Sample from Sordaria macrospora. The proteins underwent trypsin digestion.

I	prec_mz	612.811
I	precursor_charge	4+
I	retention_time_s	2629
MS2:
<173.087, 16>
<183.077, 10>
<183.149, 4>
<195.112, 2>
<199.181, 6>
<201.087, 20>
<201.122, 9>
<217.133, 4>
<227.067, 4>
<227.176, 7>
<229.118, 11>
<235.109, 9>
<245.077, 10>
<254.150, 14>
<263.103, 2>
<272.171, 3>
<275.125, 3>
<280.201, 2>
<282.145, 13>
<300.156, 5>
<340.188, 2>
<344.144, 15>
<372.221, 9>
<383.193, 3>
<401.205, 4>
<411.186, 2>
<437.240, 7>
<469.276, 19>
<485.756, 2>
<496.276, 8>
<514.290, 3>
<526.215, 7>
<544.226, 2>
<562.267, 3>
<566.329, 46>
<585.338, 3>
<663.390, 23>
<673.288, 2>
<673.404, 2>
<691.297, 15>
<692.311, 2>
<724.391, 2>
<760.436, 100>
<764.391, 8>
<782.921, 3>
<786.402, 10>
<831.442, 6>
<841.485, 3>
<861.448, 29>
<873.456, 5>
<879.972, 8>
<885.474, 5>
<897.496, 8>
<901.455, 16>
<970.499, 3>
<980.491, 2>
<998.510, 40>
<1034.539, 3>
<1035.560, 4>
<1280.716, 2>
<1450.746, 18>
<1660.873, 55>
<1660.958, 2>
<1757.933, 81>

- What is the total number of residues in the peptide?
  The peptide has 22 residues.

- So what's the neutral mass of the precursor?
  2447.215 Da = 4 × (m/z − 1.00728).

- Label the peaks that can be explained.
  372.221 = y3+ +PQK, 469.276 = y4+ +P, 566.329 = y5+ +P, 663.390 = y6+ +P, 760.436 = y7+ +P, 897.496 = y8+ +H, 1450.746 = y13+, 1660.873 = y15+ +PI, 1757.933 = y16+ +P, 201.087 = b2+ +EA, 300.156 = b3+ +V, 544.226 = b5+ +ED, 691.297 = b6+ +F, 183.077 = b2-H2O+, 282.145 = b3-H2O+, 411.186 = b4-H2O+, 526.215 = b5-H2O+, 673.288 = b6-H2O+, 195.112 = internal-PP, 201.122 = internal-TV, 227.067 = internal-ED-H2O, 229.118 = internal-VE, 235.109 = internal-DF-CO, 245.077 = internal-ED, 263.103 = internal-DF, 275.125 = internal-HH, 340.188 = internal-PIE, 344.144 = internal-VED, 437.240 = internal-PPIE

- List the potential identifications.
  EAVEDFPPIESTVHHPPPPPQK
Confidence: high

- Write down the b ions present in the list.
  b2, b3, b5 and b6.

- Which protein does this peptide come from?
  General negative regulator of transcription subunit 4 (SMACR_00657, A0A8S9A001), residues 341 to 362.

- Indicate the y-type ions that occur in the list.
  y3, y4, y5, y6, y7, y8, y13, y15 and y16.

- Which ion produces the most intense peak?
  The identity of the m/z 760.436 peak is y7+: the last 7 residues (PPPPPQK), charge 1+.